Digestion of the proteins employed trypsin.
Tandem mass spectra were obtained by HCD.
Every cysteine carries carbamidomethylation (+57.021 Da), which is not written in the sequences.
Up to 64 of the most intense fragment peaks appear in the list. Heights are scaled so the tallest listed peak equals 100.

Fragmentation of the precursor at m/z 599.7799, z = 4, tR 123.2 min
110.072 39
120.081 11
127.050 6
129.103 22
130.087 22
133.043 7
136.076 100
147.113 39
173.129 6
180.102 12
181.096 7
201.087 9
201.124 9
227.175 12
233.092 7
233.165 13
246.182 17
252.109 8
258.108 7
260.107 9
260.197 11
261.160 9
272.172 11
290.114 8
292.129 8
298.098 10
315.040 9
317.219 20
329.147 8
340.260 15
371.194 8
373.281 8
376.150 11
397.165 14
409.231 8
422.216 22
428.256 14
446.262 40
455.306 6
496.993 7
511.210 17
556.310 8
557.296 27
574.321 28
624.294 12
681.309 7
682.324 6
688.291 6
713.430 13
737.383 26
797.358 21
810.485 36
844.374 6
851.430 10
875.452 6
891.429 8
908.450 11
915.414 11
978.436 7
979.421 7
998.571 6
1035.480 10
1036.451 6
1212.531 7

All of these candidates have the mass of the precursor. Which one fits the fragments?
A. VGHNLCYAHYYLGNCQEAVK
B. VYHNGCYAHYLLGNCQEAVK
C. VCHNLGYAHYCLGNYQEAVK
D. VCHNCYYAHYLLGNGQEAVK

C - VCHNLGYAHYCLGNYQEAVK. In terms of matched b and y ions, the counts are 8 for A, 5 for B, 16 for C and 8 for D.

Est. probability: 99%
Peaks accounted for: {"110.072": "H immonium", "129.103": "y1-18", "130.087": "y1-17", "133.043": "C(cam) immonium", "136.076": "Y immonium", "147.113": "y1", "201.087": "EA internal", "246.182": "y2", "252.109": "HN internal", "258.108": "QE internal", "260.107": "b2", "292.129": "YQ internal", "298.098": "CH internal", "317.219": "y3", "329.147": "QEA internal", "397.165": "b3", "422.216": "HNLG internal", "428.256": "y4-18", "446.262": "y4", "511.210": "b4", "556.310": "y5-18", "557.296": "y5-17", "574.321": "y5", "624.294": "b5", "681.309": "b6", "688.291": "b11^2", "737.383": "y6", "844.374": "b7", "851.430": "y7", "891.429": "y8-17", "908.450": "y8", "915.414": "b8"}